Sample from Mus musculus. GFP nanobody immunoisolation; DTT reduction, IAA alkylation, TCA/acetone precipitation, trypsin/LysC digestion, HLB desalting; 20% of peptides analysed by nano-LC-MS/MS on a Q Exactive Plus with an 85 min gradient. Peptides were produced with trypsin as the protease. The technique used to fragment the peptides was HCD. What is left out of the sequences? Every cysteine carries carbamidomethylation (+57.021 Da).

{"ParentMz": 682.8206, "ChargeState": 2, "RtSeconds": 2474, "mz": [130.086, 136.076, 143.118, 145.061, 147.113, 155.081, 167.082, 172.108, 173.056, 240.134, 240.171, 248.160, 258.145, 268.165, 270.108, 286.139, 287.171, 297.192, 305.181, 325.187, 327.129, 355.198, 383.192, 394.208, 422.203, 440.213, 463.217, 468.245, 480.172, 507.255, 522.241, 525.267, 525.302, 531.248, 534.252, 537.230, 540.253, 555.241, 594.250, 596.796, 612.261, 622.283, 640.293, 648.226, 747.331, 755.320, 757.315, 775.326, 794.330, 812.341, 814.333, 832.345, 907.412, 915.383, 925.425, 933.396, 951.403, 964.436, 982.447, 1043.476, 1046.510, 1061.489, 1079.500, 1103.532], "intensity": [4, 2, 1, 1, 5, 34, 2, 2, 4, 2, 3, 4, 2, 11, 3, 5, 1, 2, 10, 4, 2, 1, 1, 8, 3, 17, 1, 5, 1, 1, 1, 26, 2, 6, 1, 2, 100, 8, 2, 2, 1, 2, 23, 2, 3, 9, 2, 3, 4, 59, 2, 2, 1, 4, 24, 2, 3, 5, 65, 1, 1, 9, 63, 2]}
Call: GDIPGLGDDGYGTK (confidence 99%)
Calculated mass: 1363.6256 Da
Share of listed intensity explained: 90%
Backbone bonds with an ion: 12 of 13
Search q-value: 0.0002
From protein: Disks large homolog 2 (Dlg2, Q91XM9)
Position in protein: 626-639
Species: Mus musculus
Precursor neutral mass: 1363.627 Da
Order not fixed by the main ion series: G1-D2
Identified fragments:
540.253,y11²⁺
982.447,y10
1079.500,y11
812.341,y8
155.081,int PG
525.267,y5
925.425,y9
640.293,y6
440.213,b5
268.165,int IPG
305.181,y3
755.320,y7
1061.489,y11-H2O
555.241,int PGLGDD
531.248,y11-H2O²⁺
286.139,b3
147.113,y1
468.245,y4
964.436,y10-H2O
325.187,int PGLG
794.330,y8-H2O
248.160,y2
173.056,b2
130.086,y1-NH3
422.203,b5-H2O
622.283,y6-H2O
596.796,y12²⁺
258.145,a3
136.076,Y immonium
355.198,a4
383.192,b4
145.061,a2
463.217,y9²⁺
287.171,y3-H2O
507.255,y5-H2O
907.412,y9-H2O